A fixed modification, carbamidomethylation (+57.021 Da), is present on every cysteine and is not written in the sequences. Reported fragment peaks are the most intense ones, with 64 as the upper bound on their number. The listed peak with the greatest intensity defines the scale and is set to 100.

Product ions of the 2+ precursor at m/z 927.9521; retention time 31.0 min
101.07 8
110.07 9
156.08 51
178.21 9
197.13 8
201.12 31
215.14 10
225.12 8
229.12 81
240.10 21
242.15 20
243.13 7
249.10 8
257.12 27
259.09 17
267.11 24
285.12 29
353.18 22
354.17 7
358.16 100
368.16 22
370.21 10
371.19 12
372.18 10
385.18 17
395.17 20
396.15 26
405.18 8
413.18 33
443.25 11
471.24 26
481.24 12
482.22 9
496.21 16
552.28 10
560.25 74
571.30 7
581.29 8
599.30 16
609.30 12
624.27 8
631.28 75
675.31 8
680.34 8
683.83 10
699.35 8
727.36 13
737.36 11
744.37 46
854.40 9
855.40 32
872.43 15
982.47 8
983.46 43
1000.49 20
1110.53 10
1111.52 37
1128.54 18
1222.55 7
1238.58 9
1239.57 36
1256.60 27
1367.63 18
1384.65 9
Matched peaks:
y1 +H	156.08
y2 +E	285.12
y3 +Q	413.18
y4 +F	560.25
y5 +A	631.28
y6 +L	744.37
y7 +Q	872.43
y8 +Q	1000.49
y9 +Q	1128.54
y10 +Q	1256.60
y11 +Q	1384.65
b2 +VE	229.12
b3 +E	358.16
b4 +L	471.24
b5 +Q	599.30
b6 +Q	727.36
b9 +QQQ	1111.52
y2-H2O	267.11
y3-H2O	395.17
y3-NH3	396.15
y7-H2O	854.40
y8-H2O	982.47
y9-H2O	1110.53
y10-H2O	1238.58
y10-NH3	1239.57
y11-NH3	1367.63
y11-H2O++	683.83
b5-H2O	581.29
a2	201.12
a4	443.25
internal-EL-CO	215.14
internal-EL-H2O	225.12
internal-LQ	242.15
internal-EL	243.13
internal-QQ	257.12
internal-EE	259.09
internal-ELQ-H2O	353.18
internal-EEL-H2O	354.17
internal-LQQ	370.21
internal-ELQ	371.19
internal-EEL	372.18
internal-QQQ	385.18
internal-FQE	405.18
imm. Q	101.07
imm. H	110.07
Top candidate: VEELQQQQQLAFQEH
Estimated confidence: secure
Not ruled out: none found
PTMs: none
Calculated mass: 1853.8908 Da
Precursor error: -0.6 ppm
Cleavages seen: 13 of 14
Measured neutral mass: 1853.890 Da
Cleavage: one end was not made by the enzyme
Order taken from the database: V1-E2

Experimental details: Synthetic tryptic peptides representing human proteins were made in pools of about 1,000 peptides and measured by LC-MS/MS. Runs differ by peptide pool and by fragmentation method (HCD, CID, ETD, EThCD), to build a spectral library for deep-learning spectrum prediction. Conditions of this sample: run type: standard; material: synthetic tryptic peptide pool. Acquisition: HCD on Orbitrap Fusion ETD. Origin: chemical peptide synthesis.